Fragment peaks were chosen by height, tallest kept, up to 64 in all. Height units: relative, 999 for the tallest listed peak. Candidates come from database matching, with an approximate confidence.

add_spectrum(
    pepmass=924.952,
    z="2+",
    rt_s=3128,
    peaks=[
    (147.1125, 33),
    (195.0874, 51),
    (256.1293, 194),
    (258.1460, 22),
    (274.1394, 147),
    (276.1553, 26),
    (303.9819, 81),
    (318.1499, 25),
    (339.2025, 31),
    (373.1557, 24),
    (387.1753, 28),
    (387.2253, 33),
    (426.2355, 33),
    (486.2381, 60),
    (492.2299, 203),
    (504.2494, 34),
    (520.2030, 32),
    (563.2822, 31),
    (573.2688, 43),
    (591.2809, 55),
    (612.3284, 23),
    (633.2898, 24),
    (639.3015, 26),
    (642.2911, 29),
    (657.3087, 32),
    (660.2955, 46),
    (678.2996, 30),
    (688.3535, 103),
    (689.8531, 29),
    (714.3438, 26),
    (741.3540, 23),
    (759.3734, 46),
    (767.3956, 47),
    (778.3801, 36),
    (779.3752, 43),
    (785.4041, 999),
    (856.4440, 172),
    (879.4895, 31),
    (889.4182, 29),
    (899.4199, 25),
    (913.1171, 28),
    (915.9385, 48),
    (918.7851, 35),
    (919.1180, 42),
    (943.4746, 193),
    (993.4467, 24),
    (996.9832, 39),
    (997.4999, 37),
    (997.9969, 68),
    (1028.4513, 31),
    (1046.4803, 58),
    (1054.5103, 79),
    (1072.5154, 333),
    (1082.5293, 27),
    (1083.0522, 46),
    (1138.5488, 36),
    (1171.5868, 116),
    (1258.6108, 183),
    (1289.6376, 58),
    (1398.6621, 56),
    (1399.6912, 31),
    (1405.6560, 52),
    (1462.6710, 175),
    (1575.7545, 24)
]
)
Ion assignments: 147.1125 is y1 +K | 276.1553 is y2 +E | 492.2299 is y4 +SE | 688.3535 is y6 +PV | 785.4041 is y7 +P | 856.4440 is y8 +A | 943.4746 is y9 +S | 1072.5154 is y10 +E | 1171.5868 is y11 +V | 1405.6560 is y13 +M(+15.99)S | 1462.6710 is y14 +G | 1575.7545 is y15 +L | 274.1394 is b3 +SSV | 387.2253 is b4 +L | 591.2809 is b6 +GM(+15.99) | 993.4467 is b10 | 1258.6108 is b13 +APP | 258.1460 is y2-H2O | 767.3956 is y7-H2O | 1054.5103 is y10-H2O | 779.3752 is y15-H2O 2+ | 256.1293 is b3-H2O | 426.2355 is b5-H2O | 573.2688 is b6-H2O | 660.2955 is b7-H2O | 759.3734 is b8-H2O | 1046.4803 is b11-H2O | 563.2822 is a6 | 915.9385 is precursor-H2O 2+ | 318.1499 is int. LGM(+15.99) | 639.3015 is int. PPVSEE
Leading candidate: SSVLGM(+15.99)SVESAPPVSEEK
Posterior probability: 99%
Mods: oxidation on M6
Chemical formula: C77H129N19O31S
Calculated monoisotopic mass: 1847.8823 Da
Organism: Bos taurus
Precursor neutral mass: 1847.889 Da
Residues the ladder does not order: S1-V3, S15-E16

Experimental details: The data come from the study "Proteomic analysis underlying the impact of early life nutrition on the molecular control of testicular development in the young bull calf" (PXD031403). The analysed material came from Bos taurus. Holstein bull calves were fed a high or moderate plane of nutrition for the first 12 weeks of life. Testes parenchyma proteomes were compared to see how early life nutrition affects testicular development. Proteins were subjected to digestion with trypsin. Spectra from Q Exactive, fragmentation method HCD.